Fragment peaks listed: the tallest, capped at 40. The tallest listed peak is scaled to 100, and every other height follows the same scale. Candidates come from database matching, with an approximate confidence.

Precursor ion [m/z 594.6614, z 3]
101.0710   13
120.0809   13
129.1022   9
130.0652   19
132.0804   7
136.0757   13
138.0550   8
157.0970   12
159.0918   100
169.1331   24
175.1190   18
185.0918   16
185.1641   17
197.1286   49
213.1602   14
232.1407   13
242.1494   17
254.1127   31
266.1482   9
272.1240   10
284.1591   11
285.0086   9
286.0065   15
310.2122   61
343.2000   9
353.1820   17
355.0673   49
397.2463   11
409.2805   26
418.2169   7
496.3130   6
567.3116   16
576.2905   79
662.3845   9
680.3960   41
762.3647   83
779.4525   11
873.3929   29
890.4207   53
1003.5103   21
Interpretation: SPSVPVIVIQWGTWGR (99%)
Theoretical neutral mass: 1780.9624 Da; Share of listed intensity explained: 83%; Cleavages seen: 11 of 15; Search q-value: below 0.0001; Organism: Bacillus subtilis; Order taken from the database: S1-P2, V4-V6, G12-T13
Fragment assignments: Q immonium = 101.0710, a2 = 157.0970, W immonium = 159.0918, int VP-CO = 169.1331, y1 = 175.1190, b2 = 185.0918, int VI-CO = 185.1641, int VP = 197.1286, int VI = 213.1602, y2 = 232.1407, int IQ = 242.1494, b3-H2O = 254.1127, int PSV-H2O = 266.1482, b3 = 272.1240, int PSV = 284.1591, int PVI = 310.2122, b4-H2O = 353.1820, int VPVI = 409.2805, y3 = 418.2169, b6 = 567.3116, y5 = 576.2905, b7-H2O = 662.3845, b7 = 680.3960, y6 = 762.3647, b8 = 779.4525, y7-NH3 = 873.3929, y7 = 890.4207, y8 = 1003.5103

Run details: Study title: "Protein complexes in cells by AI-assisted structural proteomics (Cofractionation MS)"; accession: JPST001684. The sample analysed here came from Bacillus subtilis subsp. subtilis str. 168. Recorded for this sample: strain: 168. Peptides were produced with trypsin as the protease. Tandem mass spectra were obtained on Q Exactive.